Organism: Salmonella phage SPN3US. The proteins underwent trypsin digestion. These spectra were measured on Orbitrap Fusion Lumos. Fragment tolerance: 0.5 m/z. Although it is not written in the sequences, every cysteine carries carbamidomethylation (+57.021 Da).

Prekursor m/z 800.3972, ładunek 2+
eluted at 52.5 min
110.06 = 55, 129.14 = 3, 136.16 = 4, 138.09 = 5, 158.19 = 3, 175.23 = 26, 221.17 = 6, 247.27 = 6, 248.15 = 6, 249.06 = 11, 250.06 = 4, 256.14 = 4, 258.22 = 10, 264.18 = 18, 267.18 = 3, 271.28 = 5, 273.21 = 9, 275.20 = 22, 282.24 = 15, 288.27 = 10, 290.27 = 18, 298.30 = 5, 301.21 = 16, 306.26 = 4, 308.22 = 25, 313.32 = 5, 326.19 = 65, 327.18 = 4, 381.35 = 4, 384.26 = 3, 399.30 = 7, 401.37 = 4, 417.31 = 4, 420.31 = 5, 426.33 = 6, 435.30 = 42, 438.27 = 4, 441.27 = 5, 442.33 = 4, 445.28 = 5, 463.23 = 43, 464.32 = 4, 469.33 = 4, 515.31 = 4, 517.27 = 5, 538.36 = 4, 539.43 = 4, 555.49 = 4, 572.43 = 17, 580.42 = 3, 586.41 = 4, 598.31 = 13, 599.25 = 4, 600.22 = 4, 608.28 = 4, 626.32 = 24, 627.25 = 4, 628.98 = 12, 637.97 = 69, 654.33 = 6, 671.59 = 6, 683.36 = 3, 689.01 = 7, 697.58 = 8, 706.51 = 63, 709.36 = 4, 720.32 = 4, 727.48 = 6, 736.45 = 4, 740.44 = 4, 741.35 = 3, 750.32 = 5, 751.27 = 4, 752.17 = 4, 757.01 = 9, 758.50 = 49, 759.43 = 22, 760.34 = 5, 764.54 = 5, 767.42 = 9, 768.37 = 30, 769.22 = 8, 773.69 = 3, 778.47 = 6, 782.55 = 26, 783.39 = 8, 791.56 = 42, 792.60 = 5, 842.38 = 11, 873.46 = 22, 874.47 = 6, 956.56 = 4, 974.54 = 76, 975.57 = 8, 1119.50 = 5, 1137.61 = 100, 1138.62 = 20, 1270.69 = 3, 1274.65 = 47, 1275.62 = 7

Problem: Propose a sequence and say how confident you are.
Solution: STHHYTDSVGNILR (99%)

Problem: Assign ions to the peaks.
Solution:
H immonium	110.06
Y immonium	136.16
y(1)-NH3+	158.19
y(1)+	175.23
y(2)-NH3+	271.28
y(2)+	288.27
b(3)-H2O+	308.22
b(3)+	326.19
y(3)-NH3+	384.26
y(3)+	401.37
a(4)+	435.30
b(4)-H2O+	445.28
b(4)+	463.23
b(4)+ isotope	464.32
y(4)+	515.31
y(5)+	572.43
a(5)+	598.31
b(5)-H2O+	608.28
b(5)+	626.32
b(5)+ isotope	627.25
y(11)-H2O++	628.98
y(11)++	637.97
y(6)+	671.59
y(12)++	706.51
b(6)-H2O+	709.36
b(6)+	727.48
y(7)-H2O+	740.44
y(13)++	757.01
y(7)+	758.50
y(7)+ isotope	759.43
p-H2O++	791.56
b(7)+	842.38
y(8)+	873.46
y(8)+ isotope	874.47
y(9)-H2O+	956.56
y(9)+	974.54
y(9)+ isotope	975.57
y(10)+	1137.61
y(10)+ isotope	1138.62
y(11)+	1274.65
y(11)+ isotope	1275.62

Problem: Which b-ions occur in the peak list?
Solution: b3, b4, b5, b6 and b7.